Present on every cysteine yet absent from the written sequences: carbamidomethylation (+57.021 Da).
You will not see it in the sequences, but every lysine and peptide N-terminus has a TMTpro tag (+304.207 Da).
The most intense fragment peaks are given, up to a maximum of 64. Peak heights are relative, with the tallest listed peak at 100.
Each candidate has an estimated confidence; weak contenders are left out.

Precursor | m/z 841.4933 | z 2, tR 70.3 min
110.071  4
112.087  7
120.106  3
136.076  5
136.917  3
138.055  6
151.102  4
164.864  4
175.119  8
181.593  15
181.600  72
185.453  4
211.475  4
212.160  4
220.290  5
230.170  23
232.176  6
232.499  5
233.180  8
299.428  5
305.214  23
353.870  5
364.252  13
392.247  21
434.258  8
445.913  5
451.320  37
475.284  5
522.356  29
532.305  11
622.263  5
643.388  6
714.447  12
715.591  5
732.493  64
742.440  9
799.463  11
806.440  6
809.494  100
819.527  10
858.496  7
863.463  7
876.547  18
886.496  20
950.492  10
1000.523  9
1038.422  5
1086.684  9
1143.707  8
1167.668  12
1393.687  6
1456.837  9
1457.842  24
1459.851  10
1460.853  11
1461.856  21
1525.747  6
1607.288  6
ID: SM[Oxidation]GPLGSPLAK
Confidence in the match: 0.98
Alternatives: nothing close
Modified residues: oxidation on M2
Theoretical neutral mass: 1680.9730 Da
Explained intensity: 55%
Bonds covered: 8 of 10
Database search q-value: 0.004
Protein: Phosphoenolpyruvate carboxykinase, cytosolic [GTP] (Pck1, Q9Z2V4)
Organism: Mus musculus
Neutral mass: 1680.972 Da
Order not shown by the fragments: P4-L5, P8-L9
Assignments: 451.320 -> y(1)+; 522.356 -> y(2)+; 732.493 -> y(4)+; 819.527 -> y(5)+; 876.547 -> y(6)+; 1086.684 -> y(8)+; 1143.707 -> y(9)+; 392.247 -> b(1)+; 806.440 -> b(5)+; 863.463 -> b(6)+; 950.492 -> b(7)+; 475.284 -> b(2)-CH4SO+; 532.305 -> b(3)-CH4SO+; 742.440 -> b(5)-CH4SO+; 799.463 -> b(6)-CH4SO+; 886.496 -> b(7)-CH4SO+; 1167.668 -> b(10)-CH4SO+; 364.252 -> a(1)+; 809.494 -> p-CH4SO++; 305.214 -> tag ion

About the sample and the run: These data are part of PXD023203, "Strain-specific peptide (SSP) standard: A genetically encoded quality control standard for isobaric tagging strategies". The sample was sourced from Mus musculus. Conditions of this sample: material: liver; mixed channels: liver from 8 mouse strains (129S1/SvImJ, A/J, C57BL/6J, CAST/EiJ, NOD/ShiLtJ, NZO/HlLtJ, PWK/PhJ, WSB/EiJ). Enzymatic digestion was performed using trypsin. Fragmentation was carried out by HCD, with Orbitrap Eclipse as the instrument.